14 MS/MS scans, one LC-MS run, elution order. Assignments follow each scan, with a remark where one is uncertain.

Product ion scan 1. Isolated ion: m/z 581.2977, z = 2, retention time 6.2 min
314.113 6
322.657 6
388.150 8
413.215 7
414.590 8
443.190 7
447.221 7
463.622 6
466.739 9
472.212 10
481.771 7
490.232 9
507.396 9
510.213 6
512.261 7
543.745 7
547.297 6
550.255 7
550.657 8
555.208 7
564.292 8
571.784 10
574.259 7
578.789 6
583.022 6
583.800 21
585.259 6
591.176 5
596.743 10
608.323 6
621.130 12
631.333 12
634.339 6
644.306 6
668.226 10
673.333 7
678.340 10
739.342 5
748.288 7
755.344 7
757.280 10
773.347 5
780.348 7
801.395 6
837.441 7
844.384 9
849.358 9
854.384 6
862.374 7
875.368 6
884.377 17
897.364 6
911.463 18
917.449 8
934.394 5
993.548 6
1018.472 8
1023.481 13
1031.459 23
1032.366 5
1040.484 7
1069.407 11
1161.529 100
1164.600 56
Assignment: no reliable match

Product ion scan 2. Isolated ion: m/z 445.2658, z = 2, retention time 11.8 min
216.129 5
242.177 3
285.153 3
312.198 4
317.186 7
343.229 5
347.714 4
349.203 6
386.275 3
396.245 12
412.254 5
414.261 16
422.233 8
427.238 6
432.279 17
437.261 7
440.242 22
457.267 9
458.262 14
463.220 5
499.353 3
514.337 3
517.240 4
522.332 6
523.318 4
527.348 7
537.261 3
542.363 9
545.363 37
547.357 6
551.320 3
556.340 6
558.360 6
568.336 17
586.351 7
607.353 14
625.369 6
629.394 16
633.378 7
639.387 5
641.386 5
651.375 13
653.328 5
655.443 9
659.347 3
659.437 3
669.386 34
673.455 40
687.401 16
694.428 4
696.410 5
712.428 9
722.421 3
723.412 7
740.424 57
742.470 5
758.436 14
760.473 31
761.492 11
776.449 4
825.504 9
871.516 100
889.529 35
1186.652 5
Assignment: ESKLKTAL [secure, 99%]
Mass error: -12.3 ppm; Backbone bonds with an ion: 6 of 7; Species: Homo sapiens
Peaks accounted for: 216.129 SK internal, 343.229 LKT internal, 432.279 y4, 440.242 b4-H2O, 458.262 b4, 527.348 y5-H2O, 545.363 y5, 558.360 a5, 568.336 b5-H2O, 586.351 b5, 655.443 y6-H2O, 669.386 b6-H2O, 673.455 y6, 687.401 b6, 740.424 b7-H2O, 742.470 y7-H2O, 758.436 b7, 889.529 prec

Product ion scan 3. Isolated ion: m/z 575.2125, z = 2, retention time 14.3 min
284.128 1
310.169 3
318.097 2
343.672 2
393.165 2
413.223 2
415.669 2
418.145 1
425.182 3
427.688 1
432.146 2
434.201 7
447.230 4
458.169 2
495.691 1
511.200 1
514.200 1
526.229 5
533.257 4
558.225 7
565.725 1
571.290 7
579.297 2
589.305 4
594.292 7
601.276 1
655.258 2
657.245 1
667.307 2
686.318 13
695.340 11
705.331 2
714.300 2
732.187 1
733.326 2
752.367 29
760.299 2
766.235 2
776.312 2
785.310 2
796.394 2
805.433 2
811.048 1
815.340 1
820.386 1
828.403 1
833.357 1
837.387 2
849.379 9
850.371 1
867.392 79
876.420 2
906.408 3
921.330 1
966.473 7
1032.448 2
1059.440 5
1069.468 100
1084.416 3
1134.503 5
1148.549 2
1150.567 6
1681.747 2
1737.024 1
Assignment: no confident match

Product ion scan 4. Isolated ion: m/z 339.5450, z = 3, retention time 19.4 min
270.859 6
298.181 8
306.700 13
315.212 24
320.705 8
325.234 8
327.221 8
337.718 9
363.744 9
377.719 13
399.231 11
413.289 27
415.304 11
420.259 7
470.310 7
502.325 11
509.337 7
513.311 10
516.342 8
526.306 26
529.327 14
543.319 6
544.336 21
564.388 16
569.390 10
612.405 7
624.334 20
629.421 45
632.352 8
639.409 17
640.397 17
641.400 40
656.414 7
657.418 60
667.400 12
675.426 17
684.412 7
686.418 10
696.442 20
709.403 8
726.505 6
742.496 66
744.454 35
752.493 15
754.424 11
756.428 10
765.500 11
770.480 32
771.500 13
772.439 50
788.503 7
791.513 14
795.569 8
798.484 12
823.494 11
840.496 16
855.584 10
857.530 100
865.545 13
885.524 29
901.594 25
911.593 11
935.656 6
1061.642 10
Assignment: unassigned

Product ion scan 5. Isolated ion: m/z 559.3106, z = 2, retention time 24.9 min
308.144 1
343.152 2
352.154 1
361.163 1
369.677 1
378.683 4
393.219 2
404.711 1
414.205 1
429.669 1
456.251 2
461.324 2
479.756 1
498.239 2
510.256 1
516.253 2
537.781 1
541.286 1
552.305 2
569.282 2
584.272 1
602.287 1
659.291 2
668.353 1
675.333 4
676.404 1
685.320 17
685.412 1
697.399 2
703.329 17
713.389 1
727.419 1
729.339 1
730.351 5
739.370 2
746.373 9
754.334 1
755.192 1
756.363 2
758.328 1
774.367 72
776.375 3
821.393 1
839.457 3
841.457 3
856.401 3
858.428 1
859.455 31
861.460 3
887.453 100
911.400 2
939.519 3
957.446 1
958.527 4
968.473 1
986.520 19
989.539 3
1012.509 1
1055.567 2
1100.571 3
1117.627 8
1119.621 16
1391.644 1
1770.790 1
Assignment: REQTSTAIVL [probable, 95%]
Mass error: -6.5 ppm; Backbone bonds with an ion: 6 of 9; Species: Homo sapiens
Peaks accounted for: 361.163 TSTA internal, 378.683 b7-H2O++, 414.205 b3, 584.272 b5-H2O, 602.287 b5, 675.333 a6, 685.320 b6-H2O, 703.329 b6, 746.373 a7, 756.363 b7-H2O, 774.367 b7, 859.455 a8, 887.453 b8, 958.527 a9, 986.520 b9, 1117.627 prec

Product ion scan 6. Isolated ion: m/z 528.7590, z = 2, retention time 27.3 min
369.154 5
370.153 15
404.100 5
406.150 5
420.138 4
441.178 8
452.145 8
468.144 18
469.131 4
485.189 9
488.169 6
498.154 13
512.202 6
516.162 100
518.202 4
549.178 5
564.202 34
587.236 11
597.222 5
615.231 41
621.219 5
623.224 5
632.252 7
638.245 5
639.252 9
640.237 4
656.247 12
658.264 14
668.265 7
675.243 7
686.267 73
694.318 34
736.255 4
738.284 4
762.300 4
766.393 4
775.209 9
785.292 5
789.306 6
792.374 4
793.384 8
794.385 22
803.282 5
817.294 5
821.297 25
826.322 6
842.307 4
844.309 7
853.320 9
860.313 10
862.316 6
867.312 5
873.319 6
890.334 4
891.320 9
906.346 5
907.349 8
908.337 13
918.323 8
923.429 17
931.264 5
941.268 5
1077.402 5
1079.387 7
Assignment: not identified

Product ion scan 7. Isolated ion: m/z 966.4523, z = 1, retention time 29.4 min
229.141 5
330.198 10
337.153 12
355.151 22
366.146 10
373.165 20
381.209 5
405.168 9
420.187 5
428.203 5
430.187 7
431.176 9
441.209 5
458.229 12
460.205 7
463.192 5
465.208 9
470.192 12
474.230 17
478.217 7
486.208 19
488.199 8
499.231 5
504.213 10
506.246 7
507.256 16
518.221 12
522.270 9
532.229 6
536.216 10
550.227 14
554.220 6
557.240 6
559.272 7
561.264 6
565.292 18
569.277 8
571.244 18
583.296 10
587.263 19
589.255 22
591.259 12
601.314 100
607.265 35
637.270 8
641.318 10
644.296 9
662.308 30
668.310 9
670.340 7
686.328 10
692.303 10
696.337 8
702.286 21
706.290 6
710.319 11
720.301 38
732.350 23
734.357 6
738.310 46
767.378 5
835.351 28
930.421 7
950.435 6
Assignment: YAMPSSTPL [probable, 90%]; or FAM(ox)PSSTPL [outside chance, 5%]
More than one peptide fits the precursor and some of the fragments.
Mass error: -8.1 ppm; Backbone bonds with an ion: 7 of 8; Species: Homo sapiens
Peaks accounted for (first sequence): 330.198 y3, 366.146 b3, 373.165 PSST internal, 463.192 b4, 532.229 b5-H2O, 550.227 b5, 583.296 y6-H2O, 601.314 y6, 637.270 b6, 710.319 a7, 720.301 b7-H2O, 732.350 y7, 738.310 b7, 835.351 b8
Apparently also in the isolation window: ESDVGVVVY (1+, m/z 966.47): 431.176 b4, 488.199 b5, 587.263 b6, 686.328 b7

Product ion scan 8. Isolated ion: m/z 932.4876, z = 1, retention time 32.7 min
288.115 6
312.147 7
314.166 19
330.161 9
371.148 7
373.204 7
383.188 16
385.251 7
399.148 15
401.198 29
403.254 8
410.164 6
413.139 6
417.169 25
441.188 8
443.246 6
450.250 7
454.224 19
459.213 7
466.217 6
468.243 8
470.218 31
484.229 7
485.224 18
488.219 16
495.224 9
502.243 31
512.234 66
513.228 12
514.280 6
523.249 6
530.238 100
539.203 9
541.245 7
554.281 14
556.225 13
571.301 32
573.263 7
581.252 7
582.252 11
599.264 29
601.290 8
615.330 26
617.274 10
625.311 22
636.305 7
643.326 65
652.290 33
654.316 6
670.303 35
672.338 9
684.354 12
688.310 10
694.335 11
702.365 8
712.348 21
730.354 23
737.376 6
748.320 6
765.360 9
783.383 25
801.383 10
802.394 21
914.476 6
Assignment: IEASEISAL [probable, 95%]
Mass error: -6.3 ppm; Backbone bonds with an ion: 6 of 8; Species: Homo sapiens
Peaks accounted for: 288.115 EAS internal, 312.147 SEI-H2O internal, 314.166 b3, 330.161 SEI internal, 373.204 a4, 383.188 b4-H2O, 401.198 b4, 403.254 y4, 502.243 a5, 512.234 b5-H2O, 514.280 y5-H2O, 530.238 b5, 615.330 a6, 625.311 b6-H2O, 643.326 b6, 672.338 y7-H2O, 702.365 a7, 712.348 b7-H2O, 730.354 b7, 783.383 b8-H2O, 801.383 b8, 914.476 prec-H2O

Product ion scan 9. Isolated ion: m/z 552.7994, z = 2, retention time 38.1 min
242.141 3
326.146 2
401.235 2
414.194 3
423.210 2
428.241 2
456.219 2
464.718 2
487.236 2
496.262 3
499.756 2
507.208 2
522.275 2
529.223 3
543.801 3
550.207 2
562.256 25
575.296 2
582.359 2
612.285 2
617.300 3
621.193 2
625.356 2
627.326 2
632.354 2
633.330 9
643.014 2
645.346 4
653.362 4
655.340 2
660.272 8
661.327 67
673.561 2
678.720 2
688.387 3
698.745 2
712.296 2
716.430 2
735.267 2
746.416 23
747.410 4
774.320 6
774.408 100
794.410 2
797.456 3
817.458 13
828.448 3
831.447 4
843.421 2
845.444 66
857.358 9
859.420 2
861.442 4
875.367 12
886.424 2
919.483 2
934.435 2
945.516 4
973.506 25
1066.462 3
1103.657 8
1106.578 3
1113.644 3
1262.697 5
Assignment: unidentified

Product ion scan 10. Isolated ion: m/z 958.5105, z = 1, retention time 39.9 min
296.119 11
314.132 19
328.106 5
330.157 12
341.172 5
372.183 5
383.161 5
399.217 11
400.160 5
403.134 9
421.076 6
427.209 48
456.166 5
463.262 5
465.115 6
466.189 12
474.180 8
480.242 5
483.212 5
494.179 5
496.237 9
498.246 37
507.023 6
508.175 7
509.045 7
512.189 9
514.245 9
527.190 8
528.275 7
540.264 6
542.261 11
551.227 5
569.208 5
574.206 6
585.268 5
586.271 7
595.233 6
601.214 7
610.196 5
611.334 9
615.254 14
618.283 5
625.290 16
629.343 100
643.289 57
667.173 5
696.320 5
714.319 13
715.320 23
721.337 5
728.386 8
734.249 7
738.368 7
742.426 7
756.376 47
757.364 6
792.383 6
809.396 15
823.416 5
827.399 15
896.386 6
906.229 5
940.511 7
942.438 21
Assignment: SEIPSEIAI [probable, 95%]
Mass error: +1.4 ppm; Backbone bonds with an ion: 7 of 8; Species: Homo sapiens
Peaks accounted for: 296.119 PSE-H2O internal, 314.132 PSE internal, 330.157 b3, 399.217 a4, 427.209 b4, 496.237 b5-H2O, 498.246 PSEIA internal, 514.245 b5, 611.334 y6-H2O, 625.290 b6-H2O, 629.343 y6, 643.289 b6, 738.368 b7-H2O, 742.426 y7, 756.376 b7, 809.396 b8-H2O, 827.399 b8, 940.511 prec-H2O

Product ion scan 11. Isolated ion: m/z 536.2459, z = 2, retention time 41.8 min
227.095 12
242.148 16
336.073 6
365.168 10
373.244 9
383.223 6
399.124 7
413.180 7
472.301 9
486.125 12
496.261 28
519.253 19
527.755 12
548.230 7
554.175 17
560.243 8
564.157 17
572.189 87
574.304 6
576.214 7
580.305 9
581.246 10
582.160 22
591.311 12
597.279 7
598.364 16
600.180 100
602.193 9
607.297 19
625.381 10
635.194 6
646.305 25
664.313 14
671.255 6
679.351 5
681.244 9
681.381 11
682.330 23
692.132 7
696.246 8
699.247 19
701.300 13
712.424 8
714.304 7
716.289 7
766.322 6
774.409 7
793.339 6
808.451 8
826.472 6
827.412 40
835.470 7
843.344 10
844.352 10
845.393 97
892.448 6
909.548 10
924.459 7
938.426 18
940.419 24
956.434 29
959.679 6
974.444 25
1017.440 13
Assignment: DEDNQPLAGL [probable, 90%]
Mass error: -10.0 ppm; Backbone bonds with an ion: 7 of 9; Species: Homo sapiens
Peaks accounted for: 242.148 y3-H2O, 373.244 y4, 527.755 prec-NH3++, 598.364 y6, 602.193 b5, 671.255 a6, 681.244 b6-H2O, 699.247 b6, 712.424 y7, 827.412 y8, 938.426 y9-H2O, 940.419 b9, 956.434 y9

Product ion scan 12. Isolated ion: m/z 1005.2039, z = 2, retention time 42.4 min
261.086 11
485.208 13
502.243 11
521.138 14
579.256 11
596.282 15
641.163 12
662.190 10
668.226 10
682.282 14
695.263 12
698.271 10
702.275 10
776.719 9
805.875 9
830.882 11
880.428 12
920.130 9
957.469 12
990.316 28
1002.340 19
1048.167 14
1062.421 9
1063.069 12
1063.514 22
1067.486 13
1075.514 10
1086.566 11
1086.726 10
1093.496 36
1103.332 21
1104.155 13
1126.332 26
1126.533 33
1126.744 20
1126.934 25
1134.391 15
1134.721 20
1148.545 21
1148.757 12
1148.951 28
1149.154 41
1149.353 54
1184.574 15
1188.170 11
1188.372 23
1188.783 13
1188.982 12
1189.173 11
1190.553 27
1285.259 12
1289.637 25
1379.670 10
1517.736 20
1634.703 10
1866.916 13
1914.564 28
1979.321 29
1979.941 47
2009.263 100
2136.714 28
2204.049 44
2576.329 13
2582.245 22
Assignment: unassigned

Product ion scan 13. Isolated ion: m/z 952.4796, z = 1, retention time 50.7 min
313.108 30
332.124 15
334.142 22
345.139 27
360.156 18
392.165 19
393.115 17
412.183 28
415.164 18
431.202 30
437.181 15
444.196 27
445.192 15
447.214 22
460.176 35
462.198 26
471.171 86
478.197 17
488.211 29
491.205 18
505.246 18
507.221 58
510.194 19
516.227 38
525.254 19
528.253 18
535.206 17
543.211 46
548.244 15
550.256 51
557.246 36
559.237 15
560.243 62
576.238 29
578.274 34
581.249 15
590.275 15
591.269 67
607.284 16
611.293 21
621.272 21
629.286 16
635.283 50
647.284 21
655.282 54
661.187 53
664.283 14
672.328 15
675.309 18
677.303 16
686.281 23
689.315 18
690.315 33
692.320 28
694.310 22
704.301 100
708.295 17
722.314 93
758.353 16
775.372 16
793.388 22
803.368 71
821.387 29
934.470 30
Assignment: FLMDAGSVL [probable, 95%]
Mass error: -1.3 ppm; Backbone bonds with an ion: 6 of 8; Species: Homo sapiens
Peaks accounted for: 360.156 LMD internal, 507.221 b4, 560.243 b5-H2O, 578.274 b5, 607.284 a6, 635.283 b6, 692.320 y7, 694.310 a7, 704.301 b7-H2O, 722.314 b7, 793.388 a8, 803.368 b8-H2O, 821.387 b8, 934.470 prec-H2O

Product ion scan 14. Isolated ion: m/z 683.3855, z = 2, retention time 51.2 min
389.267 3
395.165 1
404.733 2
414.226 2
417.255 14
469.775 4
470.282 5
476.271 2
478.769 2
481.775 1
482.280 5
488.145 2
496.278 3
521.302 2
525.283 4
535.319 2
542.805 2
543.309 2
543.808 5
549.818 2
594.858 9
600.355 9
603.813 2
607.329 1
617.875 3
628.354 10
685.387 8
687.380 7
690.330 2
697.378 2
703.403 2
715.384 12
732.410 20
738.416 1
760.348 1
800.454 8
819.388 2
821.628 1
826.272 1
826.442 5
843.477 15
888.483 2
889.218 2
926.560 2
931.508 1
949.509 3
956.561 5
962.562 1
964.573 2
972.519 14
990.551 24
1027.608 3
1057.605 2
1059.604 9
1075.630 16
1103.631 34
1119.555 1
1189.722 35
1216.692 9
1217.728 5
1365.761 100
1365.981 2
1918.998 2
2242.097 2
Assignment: RLFPNSKFLLM [secure, 98%]
Mass error: -5.4 ppm; Backbone bonds with an ion: 7 of 10; Species: Homo sapiens
Peaks accounted for: 389.267 a3, 417.255 b3, 543.309 b9-H2O++, 543.808 b9-NH3++, 600.355 b10-NH3++, 628.354 b5, 687.380 a6, 697.378 b6-H2O, 715.384 b6, 738.416 y6, 826.442 b7-NH3, 843.477 b7, 931.508 y8-H2O, 949.509 y8, 962.562 a8, 972.519 b8-H2O, 990.551 b8, 1075.630 a9, 1103.631 b9, 1216.692 b10, 1365.761 prec

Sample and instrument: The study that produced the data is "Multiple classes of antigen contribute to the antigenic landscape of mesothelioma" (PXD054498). organism=Homo sapiens. Experimental condition: material: pleural effusion cells; clinical group: epithelioid malignant pleural mesothelioma; extract: HLA class I peptides (W6/32 immunoprecipitation). There was no protease digestion in this experiment. MS instrument: Bruker Daltonics timsTOF series.